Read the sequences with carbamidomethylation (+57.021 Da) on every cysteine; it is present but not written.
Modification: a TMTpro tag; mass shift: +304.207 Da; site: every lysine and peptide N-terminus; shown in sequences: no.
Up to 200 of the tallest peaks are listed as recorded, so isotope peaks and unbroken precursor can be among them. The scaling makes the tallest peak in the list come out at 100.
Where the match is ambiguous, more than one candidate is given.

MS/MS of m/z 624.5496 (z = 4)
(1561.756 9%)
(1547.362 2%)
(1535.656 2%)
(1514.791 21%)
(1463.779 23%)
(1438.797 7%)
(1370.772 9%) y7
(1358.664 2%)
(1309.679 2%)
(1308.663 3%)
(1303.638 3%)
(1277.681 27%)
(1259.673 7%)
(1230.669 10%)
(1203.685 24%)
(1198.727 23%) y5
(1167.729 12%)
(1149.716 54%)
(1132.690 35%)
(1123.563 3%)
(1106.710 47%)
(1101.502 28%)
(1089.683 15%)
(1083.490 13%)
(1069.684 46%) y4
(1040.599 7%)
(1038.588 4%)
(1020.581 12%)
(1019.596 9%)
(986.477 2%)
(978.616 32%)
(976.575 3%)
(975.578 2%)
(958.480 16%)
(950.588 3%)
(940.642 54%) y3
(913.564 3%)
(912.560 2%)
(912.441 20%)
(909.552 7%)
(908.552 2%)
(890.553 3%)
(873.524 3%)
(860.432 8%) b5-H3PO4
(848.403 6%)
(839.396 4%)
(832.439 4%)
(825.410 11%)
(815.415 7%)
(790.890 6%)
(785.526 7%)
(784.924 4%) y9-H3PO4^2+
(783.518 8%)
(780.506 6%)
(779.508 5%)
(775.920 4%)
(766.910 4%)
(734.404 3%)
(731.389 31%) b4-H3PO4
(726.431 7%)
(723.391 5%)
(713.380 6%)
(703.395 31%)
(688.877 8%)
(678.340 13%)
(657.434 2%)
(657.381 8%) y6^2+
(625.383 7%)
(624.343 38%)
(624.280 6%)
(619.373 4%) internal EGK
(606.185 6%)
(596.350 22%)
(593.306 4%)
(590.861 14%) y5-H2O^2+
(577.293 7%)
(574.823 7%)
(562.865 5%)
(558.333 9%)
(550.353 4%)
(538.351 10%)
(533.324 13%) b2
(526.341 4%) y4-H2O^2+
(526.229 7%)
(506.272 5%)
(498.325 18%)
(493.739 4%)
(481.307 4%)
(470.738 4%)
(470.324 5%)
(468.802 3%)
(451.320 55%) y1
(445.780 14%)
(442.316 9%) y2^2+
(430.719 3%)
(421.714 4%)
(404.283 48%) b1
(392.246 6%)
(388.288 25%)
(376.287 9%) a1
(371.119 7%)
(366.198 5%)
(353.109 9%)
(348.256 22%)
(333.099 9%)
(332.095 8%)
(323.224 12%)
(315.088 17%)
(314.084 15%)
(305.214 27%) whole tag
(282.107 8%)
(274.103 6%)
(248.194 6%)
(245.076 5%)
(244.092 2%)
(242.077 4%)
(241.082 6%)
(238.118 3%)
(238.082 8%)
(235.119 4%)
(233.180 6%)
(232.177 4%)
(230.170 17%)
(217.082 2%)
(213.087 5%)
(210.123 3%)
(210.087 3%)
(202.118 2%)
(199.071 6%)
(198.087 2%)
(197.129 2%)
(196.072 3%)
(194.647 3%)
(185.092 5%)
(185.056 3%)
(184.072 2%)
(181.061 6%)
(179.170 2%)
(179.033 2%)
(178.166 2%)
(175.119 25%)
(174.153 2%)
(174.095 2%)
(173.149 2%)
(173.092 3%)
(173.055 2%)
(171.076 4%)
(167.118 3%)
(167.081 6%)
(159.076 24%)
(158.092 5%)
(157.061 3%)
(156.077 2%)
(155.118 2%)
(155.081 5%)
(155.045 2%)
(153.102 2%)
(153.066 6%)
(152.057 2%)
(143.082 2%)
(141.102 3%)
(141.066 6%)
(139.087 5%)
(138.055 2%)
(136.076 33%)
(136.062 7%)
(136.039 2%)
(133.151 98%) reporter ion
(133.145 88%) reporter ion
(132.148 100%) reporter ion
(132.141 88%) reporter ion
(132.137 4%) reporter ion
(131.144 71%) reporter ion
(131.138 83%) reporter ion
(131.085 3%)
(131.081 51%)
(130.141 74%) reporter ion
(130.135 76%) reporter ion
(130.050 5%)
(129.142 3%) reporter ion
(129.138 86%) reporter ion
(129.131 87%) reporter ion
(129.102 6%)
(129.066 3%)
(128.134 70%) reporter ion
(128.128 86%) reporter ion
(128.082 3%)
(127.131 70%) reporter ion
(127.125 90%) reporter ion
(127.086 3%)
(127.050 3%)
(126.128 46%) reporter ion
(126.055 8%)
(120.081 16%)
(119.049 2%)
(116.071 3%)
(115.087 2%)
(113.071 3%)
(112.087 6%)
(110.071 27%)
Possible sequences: {"VES[+79.9663]EES[+79.9663]GDEEGKK": "99%"}
PTMs: phosphorylation on S3 and phosphorylation on S6
Elemental formula: C80[13C]21H168N18[15N]6O43P2
Calculated mass: 2494.1699 Da
Share of listed intensity explained: 53%
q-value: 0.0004
Precursor neutral mass: 2494.169 Da
Residues the ladder does not order: S3-S6

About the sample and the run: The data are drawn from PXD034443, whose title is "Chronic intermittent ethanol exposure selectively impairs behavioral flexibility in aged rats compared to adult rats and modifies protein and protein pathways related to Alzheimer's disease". The sample analysed here came from Rattus norvegicus. Sample details: material: hippocampus; time: aged (70 weeks old at start); extract: phosphopeptide enrichment; tmt mix: ethanol gavage and water gavage rats; fraction: 4. The sample was digested using trypsin. Measurements were performed with Q Exactive HF as the instrument.